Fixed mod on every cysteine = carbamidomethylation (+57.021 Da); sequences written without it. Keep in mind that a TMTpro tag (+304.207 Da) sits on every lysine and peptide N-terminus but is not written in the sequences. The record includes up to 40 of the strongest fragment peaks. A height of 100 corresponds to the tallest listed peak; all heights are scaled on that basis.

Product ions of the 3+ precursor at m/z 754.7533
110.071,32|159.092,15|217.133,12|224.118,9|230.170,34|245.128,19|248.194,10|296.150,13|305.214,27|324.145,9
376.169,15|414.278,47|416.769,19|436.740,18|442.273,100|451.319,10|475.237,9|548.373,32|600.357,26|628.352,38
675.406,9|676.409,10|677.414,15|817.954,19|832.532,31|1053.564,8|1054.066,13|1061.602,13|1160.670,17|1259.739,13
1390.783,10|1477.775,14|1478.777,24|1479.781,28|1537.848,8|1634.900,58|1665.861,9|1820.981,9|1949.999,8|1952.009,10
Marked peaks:
110.071 → Imm-H
159.092 → Imm-W
217.133 → int PF-CO
245.128 → int PF
305.214 → tag ion
376.169 → int PFM
414.278 → a1
416.769 → y5++
436.740 → b4++
442.273 → b1
451.319 → y1
475.237 → int PFMV
548.373 → y2
600.357 → a2
628.352 → b2
817.954 → y12++
832.532 → y5
1061.602 → y7
1160.670 → y8
1259.739 → y9
1390.783 → y10
1537.848 → y11
1634.900 → y12
1820.981 → y13
Best hit: HWPFMVVNDAGRPK
P(correct): 0.99
Modified residues: only the fixed ones
Precursor error: -0.3 ppm
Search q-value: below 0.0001
Organism: Homo sapiens
Precursor neutral mass: 2261.238 Da
Order not shown by the fragments: N8-D9, A10-R12

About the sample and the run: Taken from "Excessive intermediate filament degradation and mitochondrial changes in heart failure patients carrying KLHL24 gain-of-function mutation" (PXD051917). Species: Homo sapiens. Protease for the digest: trypsin. Run on Orbitrap Exploris 480, fragmented with HCD.